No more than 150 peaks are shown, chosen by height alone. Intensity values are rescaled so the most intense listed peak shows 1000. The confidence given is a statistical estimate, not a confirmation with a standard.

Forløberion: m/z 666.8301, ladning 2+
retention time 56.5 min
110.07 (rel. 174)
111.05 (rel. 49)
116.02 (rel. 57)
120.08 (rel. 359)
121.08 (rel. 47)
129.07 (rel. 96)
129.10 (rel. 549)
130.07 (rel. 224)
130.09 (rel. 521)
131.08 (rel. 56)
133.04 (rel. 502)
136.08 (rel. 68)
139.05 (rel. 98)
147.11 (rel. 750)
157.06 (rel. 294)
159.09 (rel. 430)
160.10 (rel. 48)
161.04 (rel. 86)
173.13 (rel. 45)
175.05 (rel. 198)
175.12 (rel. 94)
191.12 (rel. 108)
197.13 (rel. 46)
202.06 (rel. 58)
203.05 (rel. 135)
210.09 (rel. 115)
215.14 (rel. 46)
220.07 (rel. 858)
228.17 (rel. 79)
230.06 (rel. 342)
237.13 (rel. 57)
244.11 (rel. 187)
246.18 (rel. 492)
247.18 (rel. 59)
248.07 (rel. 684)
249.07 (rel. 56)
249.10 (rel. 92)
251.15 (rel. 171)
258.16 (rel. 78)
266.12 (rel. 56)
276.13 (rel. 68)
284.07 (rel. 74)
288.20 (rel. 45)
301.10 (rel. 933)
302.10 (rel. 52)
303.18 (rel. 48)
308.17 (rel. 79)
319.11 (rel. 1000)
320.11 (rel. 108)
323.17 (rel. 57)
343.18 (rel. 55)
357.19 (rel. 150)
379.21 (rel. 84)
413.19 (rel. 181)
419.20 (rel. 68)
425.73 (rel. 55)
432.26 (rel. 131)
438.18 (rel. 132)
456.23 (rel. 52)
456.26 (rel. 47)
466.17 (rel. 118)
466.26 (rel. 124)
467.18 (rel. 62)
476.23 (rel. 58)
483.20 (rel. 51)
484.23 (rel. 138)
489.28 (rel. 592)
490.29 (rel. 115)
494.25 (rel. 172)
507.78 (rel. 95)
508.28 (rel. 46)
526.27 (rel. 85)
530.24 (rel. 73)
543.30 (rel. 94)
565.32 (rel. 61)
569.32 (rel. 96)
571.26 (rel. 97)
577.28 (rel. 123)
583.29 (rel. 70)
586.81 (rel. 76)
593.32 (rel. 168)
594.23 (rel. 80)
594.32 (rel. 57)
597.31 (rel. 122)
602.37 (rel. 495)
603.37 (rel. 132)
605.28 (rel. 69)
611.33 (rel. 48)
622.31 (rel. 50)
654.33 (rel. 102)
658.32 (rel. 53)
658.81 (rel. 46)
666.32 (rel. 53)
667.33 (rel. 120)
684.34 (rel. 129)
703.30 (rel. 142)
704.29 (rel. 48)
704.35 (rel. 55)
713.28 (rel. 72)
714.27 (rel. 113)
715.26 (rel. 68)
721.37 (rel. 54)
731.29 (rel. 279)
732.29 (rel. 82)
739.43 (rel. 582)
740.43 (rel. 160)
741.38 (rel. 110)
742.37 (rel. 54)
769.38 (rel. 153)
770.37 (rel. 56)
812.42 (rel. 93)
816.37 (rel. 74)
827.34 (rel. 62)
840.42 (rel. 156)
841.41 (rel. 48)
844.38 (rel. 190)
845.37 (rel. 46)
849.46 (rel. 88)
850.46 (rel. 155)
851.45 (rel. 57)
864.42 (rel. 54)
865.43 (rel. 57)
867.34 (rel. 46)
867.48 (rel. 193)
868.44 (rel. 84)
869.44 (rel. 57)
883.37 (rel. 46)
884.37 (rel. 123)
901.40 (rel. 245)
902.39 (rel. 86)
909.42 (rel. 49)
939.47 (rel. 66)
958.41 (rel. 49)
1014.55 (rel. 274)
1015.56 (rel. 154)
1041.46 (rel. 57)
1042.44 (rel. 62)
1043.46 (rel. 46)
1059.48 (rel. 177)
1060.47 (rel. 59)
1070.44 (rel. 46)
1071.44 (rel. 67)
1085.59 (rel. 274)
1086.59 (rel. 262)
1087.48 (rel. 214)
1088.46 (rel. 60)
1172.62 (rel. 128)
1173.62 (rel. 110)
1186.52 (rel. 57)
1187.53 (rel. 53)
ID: C[+57.0215]SAFQHLGWVK [99%]
Modifications: carbamidomethylation on C1 | Molecular formula: C61H89N17O15S | Calculated mass: 1331.6445 Da | Precursor mass error: +0.9 ppm | Source protein: Glutathione S-transferase 3, mitochondrial (MGST3, O14880) | Precursor neutral mass: 1331.646 Da
Fragment annotation: 110.07 imm(H); 120.08 imm(F); 121.08 imm(F) isotope; 129.10 y1-H2O; 130.09 y1-NH3; 133.04 a1; 147.11 y1; 159.09 imm(W); 160.10 imm(W) isotope; 220.07 a2; 228.17 y2-H2O; 230.06 b2-H2O; 244.11 int. GW; 246.18 y2; 247.18 y2 isotope; 248.07 b2; 249.07 b2 isotope; 251.15 int. HL; 266.12 int. QH; 276.13 int. FQ; 301.10 b3-H2O; 302.10 b3-H2O isotope; 308.17 int. HLG; 319.11 b3; 320.11 b3 isotope; 343.18 int. GWV; 357.19 int. LGW; 379.21 int. QHL; 413.19 int. FQH; 425.73 y7-NH3^2+; 432.26 y3; 438.18 a4; 456.26 int. LGWV; 466.17 b4; 467.18 b4 isotope; 484.23 int. AFQH; 489.28 y4; 490.29 y4 isotope; 494.25 int. HLGW; 507.78 y8^2+; 508.28 y8^2+ isotope; 526.27 int. FQHL; 543.30 y9^2+; 586.81 y10^2+; 594.23 b5; 602.37 y5; 603.37 y5 isotope; 658.32 precursor-NH3^2+; 658.81 precursor-NH3^2+ isotope; 703.30 a6; 713.28 b6-H2O; 714.27 b6-NH3; 731.29 b6; 739.43 y6; 740.43 y6 isotope; 827.34 b7-NH3; 844.38 b7; 850.46 y7-NH3; 867.48 y7; 884.37 b8-NH3; 901.40 b8; 1014.55 y8; 1015.56 y8 isotope; 1059.48 a9; 1085.59 y9; 1086.59 y9 isotope; 1087.48 b9; 1172.62 y10; 1173.62 y10 isotope

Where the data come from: The sample was prepared from Homo sapiens. Sample conditions: clinical group: histologically normal; time: adult; material: B cells; extract: basic reversed-phase peptide fractionation; method: basic reversed-phase fractionation, LTQ Orbitrap Elite; fraction: 24. MS/MS fragmentation: HCD.